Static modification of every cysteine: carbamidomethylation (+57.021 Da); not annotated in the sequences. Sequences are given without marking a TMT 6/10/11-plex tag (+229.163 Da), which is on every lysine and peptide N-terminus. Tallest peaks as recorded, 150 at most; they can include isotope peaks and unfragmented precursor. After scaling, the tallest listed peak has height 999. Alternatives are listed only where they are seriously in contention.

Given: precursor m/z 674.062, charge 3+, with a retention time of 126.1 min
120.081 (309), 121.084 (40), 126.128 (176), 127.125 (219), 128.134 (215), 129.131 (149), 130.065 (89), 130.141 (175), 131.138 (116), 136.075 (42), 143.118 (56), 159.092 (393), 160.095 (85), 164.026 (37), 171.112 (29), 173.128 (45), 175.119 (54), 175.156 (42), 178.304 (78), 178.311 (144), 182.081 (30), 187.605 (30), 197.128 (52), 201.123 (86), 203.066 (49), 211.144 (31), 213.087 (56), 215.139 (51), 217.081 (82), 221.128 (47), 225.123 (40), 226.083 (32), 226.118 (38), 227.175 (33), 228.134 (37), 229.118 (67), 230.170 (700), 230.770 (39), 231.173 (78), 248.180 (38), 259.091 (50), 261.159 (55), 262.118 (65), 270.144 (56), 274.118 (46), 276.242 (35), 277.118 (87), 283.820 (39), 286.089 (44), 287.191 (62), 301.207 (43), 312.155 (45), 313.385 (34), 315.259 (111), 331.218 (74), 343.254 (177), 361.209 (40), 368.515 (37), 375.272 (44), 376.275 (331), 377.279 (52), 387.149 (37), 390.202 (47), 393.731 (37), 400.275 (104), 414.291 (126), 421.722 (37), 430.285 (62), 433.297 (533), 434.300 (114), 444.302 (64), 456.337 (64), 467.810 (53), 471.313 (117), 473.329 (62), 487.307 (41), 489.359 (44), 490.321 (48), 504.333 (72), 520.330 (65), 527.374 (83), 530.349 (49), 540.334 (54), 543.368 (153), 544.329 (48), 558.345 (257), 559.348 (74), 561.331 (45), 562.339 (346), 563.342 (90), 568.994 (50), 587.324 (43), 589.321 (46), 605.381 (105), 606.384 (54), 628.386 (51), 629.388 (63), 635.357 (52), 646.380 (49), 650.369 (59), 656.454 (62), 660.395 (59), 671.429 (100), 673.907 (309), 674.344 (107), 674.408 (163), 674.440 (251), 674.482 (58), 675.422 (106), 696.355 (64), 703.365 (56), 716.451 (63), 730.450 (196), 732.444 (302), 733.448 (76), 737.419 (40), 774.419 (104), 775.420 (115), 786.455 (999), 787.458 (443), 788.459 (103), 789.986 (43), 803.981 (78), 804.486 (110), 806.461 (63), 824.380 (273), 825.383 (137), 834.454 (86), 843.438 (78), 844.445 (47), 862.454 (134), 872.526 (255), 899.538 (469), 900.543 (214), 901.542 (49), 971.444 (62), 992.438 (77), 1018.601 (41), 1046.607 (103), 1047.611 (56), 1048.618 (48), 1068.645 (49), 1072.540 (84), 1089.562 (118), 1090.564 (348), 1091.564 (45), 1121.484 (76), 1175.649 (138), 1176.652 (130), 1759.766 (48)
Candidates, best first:
1) GLASLDLFEIGLEGK (confidence 0.99)
Modifications: only the fixed ones
Monoisotopic mass: 2019.1658 Da
Matched intensity: 47%
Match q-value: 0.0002
From protein: Apolipoprotein B-100 (Apob, E9Q414)
Taxon: Mus musculus
Precursor neutral mass: 2019.164 Da
Stretches of unproven order: G11-L12
Identified fragments:
b6: 786.455
whole tag: 230.170
y2: 433.297
b7: 899.538
b6 iso1: 787.458
y3: 562.339
y1: 376.275
Imm-F: 120.081
y5: 732.444
b4: 558.345
reporter ion: 127.125
reporter ion: 128.134
b7 iso1: 900.543
reporter ion: 126.128
reporter ion: 130.141
reporter ion: 129.131
b9: 1175.649
b9 iso1: 1176.652
b3: 471.313
reporter ion: 131.138
y2 iso1: 434.300
b2: 400.275
b8: 1046.607
b6 iso2: 788.459
b5: 671.429
y3 iso1: 563.342
whole tag iso1: 231.173
y5 iso1: 733.448
b4 iso1: 559.348
b1: 287.191
b8 iso1: 1047.611
b4-H2O: 540.334
y1 iso1: 377.279
a4: 530.349
b7 iso2: 901.542
y3-H2O: 544.329
b8 iso2: 1048.618
int. LFE: 390.202
Imm-F iso1: 121.084

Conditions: Organism: Mus musculus. The sample: material: jejunal tissue. Protein cleavage by trypsin. Recorded with HCD fragmentation (instrument: Orbitrap Fusion Lumos).